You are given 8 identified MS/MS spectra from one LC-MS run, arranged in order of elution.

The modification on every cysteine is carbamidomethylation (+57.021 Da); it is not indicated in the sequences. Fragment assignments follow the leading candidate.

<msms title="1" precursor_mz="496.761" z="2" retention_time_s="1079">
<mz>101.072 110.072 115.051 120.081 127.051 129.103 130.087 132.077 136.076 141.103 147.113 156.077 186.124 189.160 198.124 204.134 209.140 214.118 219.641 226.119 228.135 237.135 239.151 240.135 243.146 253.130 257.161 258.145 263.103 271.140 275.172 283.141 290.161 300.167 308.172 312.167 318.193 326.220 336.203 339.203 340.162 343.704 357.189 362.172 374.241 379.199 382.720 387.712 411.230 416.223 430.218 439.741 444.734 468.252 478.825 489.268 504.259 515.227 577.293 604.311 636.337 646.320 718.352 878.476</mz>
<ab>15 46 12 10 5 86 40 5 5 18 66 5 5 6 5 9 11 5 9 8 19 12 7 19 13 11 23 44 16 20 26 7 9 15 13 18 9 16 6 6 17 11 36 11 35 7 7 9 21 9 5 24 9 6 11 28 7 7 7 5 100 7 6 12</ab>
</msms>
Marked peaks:
147.113: y1
275.172: y2
374.241: y3
489.268: y4
636.337: y5
878.476: y6
439.741: y6^2+
357.189: b2
504.259: b3
718.352: b5
129.103: y1-H2O
130.087: y1-NH3
257.161: y2-H2O
258.145: y2-NH3
340.162: b2-NH3
228.135: internal VQ
263.103: internal FD
362.172: internal FDV
604.311: internal K(gg)FDV
101.072: imm(Q)
120.081: imm(F)
Peptide call: NK(gg)FDVQK
Conf.: 99%
Molecular formula: C43H69N13O14
Neutral mass: 991.507 Da
Residues whose order the peaks leave open: none

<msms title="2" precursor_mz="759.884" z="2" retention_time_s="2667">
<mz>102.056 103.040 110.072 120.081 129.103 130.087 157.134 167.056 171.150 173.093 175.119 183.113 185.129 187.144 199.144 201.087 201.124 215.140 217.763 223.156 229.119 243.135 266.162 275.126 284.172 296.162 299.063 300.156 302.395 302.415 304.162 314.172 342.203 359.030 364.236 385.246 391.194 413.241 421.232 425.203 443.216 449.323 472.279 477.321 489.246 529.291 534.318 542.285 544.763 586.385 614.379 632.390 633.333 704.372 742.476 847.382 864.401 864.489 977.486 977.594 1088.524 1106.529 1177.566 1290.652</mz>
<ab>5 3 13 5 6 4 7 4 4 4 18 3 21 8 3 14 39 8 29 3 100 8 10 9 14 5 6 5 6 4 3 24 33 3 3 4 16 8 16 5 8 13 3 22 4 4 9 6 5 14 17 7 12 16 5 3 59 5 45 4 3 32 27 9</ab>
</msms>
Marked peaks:
175.119: y1
304.162: y2
391.194: y3
633.333: y4
704.372: y5
864.401: y6
977.486: y7
489.246: y7^2+
1106.529: y8
1177.566: y9
1290.652: y10
229.119: b2
342.203: b3
413.241: b4
542.285: b5
847.382: y6-NH3
1088.524: y8-H2O
544.763: y8-H2O^2+
201.124: a2
385.246: a4
157.134: internal LA-CO
173.093: internal AE-CO
185.129: internal LA
201.087: internal AE
215.140: internal EL-CO
243.135: internal EL
296.162: internal ELA-H2O
314.172: internal ELA
443.216: internal ELAE
102.056: imm(E)
Peptide call: VELAEICAK(gg)SER
Conf.: 99%
Molecular formula: C62H107N19O23S
Neutral mass: 1517.753 Da
Residues whose order the peaks leave open: V1-E2

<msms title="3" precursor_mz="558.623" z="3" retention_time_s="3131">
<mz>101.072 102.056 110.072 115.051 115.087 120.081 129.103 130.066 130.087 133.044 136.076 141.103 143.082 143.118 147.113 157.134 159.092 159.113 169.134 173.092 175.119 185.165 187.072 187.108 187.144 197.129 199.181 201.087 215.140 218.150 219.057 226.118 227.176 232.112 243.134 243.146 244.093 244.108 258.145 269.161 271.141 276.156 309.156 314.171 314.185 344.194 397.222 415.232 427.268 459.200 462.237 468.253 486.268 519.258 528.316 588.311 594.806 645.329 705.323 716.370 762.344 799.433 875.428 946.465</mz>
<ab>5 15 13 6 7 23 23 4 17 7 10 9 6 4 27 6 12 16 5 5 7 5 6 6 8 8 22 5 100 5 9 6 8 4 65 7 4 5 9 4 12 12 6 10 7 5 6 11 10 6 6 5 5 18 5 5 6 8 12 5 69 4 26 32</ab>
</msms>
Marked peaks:
147.113: y1
276.156: y2
462.237: y3
519.258: y4
705.323: y6
762.344: y7
875.428: y8
946.465: y9
594.806: y10^2+
645.329: y11^2+
716.370: y13^2+
243.134: b2
314.171: b3
799.433: b7
129.103: y1-H2O
130.087: y1-NH3
258.145: y2-H2O
215.140: a2
115.051: internal GG
115.087: internal AA-CO
143.082: internal AA
173.092: internal AT
187.072: internal GE
201.087: internal EA
244.093: internal GGE
244.108: internal GW
314.185: internal K(gg)A
344.194: internal TK(gg)
397.222: internal ATK(gg)-H2O
415.232: internal ATK(gg)
427.268: internal K(gg)AL
486.268: internal AATK(gg)
528.316: internal TK(gg)AL
102.056: imm(E)
159.092: imm(W)
Peptide call: LEAATK(gg)ALGGEGWEK
Conf.: 99%
Molecular formula: C73H116N20O25
Neutral mass: 1672.847 Da
Residues whose order the peaks leave open: L1-E2, G10-E11

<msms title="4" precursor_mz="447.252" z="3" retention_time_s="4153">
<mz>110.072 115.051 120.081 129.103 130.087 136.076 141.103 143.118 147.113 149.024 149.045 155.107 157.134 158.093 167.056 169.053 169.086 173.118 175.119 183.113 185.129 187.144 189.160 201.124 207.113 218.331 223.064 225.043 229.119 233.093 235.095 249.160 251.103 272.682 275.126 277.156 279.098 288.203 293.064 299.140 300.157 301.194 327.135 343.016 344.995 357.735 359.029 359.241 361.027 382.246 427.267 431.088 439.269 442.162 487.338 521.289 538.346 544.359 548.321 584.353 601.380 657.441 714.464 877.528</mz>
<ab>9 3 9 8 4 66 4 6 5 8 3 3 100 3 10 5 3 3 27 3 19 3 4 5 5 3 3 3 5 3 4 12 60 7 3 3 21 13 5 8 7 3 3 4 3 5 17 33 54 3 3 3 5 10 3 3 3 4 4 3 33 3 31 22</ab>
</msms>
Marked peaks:
175.119: y1
288.203: y2
359.241: y3
601.380: y4
301.194: y4^2+
714.464: y5
357.735: y5^2+
877.528: y6
439.269: y6^2+
185.129: b2
300.157: b3
158.093: y1-NH3
584.353: y4-NH3
157.134: a2
201.124: internal ID-CO
229.119: internal ID
249.160: internal YL-CO
251.103: internal DY-CO
277.156: internal YL
279.098: internal DY
299.140: internal YY-CO
327.135: internal YY
427.267: internal LK(gg)A
442.162: internal DYY
136.076: imm(Y)
Peptide call: AIDYYLK(gg)ALR
Conf.: 99%
Molecular formula: C62H98N16O17
Neutral mass: 1338.734 Da
Residues whose order the peaks leave open: A1-I2

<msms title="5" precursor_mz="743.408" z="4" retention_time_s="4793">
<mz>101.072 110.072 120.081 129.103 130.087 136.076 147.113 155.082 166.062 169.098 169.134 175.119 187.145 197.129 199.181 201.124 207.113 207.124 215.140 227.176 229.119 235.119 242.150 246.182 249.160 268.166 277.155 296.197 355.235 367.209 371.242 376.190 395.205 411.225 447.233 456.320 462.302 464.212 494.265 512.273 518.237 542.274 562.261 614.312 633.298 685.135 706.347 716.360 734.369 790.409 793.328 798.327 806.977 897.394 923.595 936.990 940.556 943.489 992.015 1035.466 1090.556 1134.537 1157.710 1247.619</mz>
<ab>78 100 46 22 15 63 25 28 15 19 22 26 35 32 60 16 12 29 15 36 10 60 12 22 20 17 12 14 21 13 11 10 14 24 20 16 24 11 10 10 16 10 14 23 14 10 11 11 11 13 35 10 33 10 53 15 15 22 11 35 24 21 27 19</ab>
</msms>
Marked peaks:
147.113: y1
246.182: y2
456.320: y4
923.595: y9
462.302: y9^2+
1157.710: y11
806.977: y16^2+
940.556: y19^2+
129.103: y1-H2O
130.087: y1-NH3
207.113: a2
268.166: internal VAP
110.072: imm(H)
120.081: imm(F)
Peptide call: FSPHM(ox)VAPAHPGLPTSGIPHPAIVSPIVK
Conf.: 90%
Molecular formula: C138H216N36O35S
Neutral mass: 2969.603 Da
Residues whose order the peaks leave open: F1-H10, P11-L13, P14-I18, P19-H20, P21-S25, P26-I27

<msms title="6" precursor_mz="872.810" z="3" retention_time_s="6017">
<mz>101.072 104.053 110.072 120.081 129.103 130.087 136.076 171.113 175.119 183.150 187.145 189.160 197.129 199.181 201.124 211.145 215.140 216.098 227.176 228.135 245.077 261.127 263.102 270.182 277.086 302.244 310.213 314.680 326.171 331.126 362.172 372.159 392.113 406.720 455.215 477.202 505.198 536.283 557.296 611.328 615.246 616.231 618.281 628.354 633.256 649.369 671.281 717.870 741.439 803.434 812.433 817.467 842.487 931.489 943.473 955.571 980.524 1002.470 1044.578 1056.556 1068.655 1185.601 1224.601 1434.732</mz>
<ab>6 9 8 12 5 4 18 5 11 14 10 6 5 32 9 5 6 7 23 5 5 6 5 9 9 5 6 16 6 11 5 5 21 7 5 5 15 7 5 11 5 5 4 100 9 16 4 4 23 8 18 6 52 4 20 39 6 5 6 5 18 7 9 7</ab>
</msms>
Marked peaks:
175.119: y1
628.354: y4
314.680: y4^2+
741.439: y5
842.487: y6
955.571: y7
1068.655: y8
227.176: b2
557.296: b5
803.434: b7
931.489: b8
1044.578: b9
611.328: y4-NH3
199.181: a2
183.150: internal LP-CO
187.145: internal LT-CO
197.129: internal LT-H2O
201.124: internal LS
211.145: internal LP
215.140: internal LT
216.098: internal SQ
228.135: internal VQ
245.077: internal ED
261.127: internal IM(ox)
263.102: internal DF
277.086: internal M(ox)E
331.126: internal SQD
362.172: internal DFV
392.113: internal M(ox)ED
505.198: internal IM(ox)ED
101.072: imm(Q)
104.053: imm(M)
120.081: imm(F)
Peptide call: LLSQDFVQIM(ox)EDIILTLPK(gg)NR
Conf.: 99%
Molecular formula: C116H194N30O36S
Neutral mass: 2615.408 Da
Residues whose order the peaks leave open: S3-D5, F6-V7, M10-I13, P18-N20

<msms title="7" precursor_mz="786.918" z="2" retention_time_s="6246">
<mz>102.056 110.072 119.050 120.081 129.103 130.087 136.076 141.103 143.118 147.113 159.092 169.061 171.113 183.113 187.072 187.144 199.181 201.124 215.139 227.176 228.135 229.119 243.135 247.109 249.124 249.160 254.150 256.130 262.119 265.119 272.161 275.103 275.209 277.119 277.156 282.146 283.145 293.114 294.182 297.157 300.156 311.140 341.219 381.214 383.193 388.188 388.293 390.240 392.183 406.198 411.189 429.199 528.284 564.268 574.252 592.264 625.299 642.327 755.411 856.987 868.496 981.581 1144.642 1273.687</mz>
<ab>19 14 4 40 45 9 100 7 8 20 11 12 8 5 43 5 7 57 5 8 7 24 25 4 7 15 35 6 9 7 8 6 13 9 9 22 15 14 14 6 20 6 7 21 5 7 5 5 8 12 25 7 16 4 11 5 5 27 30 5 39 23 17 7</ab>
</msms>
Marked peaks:
147.113: y1
294.182: y2
381.214: y3
528.284: y4
642.327: y5
755.411: y6
868.496: y7
981.581: y8
1144.642: y9
1273.687: y10
187.072: b2
300.156: b3
429.199: b4
592.264: b5
129.103: y1-H2O
130.087: y1-NH3
277.156: y2-NH3
625.299: y5-NH3
169.061: b2-H2O
282.146: b3-H2O
411.189: b4-H2O
574.252: b5-H2O
102.056: a1
272.161: a3
564.268: a5
143.118: internal GI-CO
171.113: internal GI
199.181: internal IL-CO
215.139: internal IE-CO
227.176: internal IL
228.135: internal LN
243.135: internal IE
262.119: internal NF
265.119: internal EY-CO
275.103: internal EY-H2O
293.114: internal EY
341.219: internal LLN
388.188: internal IEY-H2O
390.240: internal YIL
406.198: internal IEY
120.081: imm(F)
136.076: imm(Y)
Peptide call: EGIEYILLNFSFK
Conf.: 99%
Molecular formula: C76H113N15O21
Neutral mass: 1571.821 Da
Residues whose order the peaks leave open: E1-G2

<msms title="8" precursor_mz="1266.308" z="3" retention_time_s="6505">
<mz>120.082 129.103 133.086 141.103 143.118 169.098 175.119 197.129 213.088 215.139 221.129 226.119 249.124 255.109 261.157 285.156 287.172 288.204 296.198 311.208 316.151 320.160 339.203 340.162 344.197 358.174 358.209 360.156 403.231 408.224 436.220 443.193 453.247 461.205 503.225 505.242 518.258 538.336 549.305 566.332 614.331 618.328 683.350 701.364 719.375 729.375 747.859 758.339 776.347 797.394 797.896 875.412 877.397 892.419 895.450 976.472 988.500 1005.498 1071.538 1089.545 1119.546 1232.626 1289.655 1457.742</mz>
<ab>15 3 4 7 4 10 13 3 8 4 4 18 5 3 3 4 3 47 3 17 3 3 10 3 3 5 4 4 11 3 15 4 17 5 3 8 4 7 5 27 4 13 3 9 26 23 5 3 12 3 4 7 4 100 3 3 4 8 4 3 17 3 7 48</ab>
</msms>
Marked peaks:
175.119: y1
288.204: y2
403.231: y3
518.258: y4
892.419: y7
1005.498: y8
1119.546: y9
1232.626: y10
1289.655: y11
1457.742: y13
729.375: y13^2+
358.174: b2
505.242: b3
618.328: b4
719.375: b5
747.859: b12^2+
797.394: b13^2+
340.162: b2-H2O
701.364: b5-H2O
895.450: b15-H2O^2+
141.103: internal PA-CO
169.098: internal PA
197.129: internal LT-H2O
213.088: internal PD
215.139: internal LT
221.129: internal FT-CO
226.119: internal PAG
249.124: internal FT
285.156: internal GIN
316.151: internal SLD
320.160: internal TFA
339.203: internal GIPA
360.156: internal PDF
453.247: internal PAGIN
461.205: internal TPDF
566.332: internal PAGINI
120.082: imm(F)
797.896: b13^2+ isotope
Peptide call: DK(gg)FLTPDFTSLDVLTFAGSGIPAGINIPNYDDLR
Conf.: 90%
Molecular formula: C172H262N42O55
Neutral mass: 3795.902 Da
Residues whose order the peaks leave open: D1-K2, P6-D12, L14-I21, P22-A23, P28-Y30

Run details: Biological source: Homo sapiens. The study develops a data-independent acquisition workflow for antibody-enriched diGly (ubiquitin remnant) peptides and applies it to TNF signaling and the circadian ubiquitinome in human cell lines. Recorded for this sample: strain: U2OS; material: cells; treatment: MG132 (proteasome inhibitor); dose: 10 µM; time: 4 h; medium: DMEM with 10% fetal bovine serum; extract: diGly (K-ε-GG) antibody enrichment; fraction: pool P2. Protease: trypsin. These are HCD spectra acquired on Q Exactive.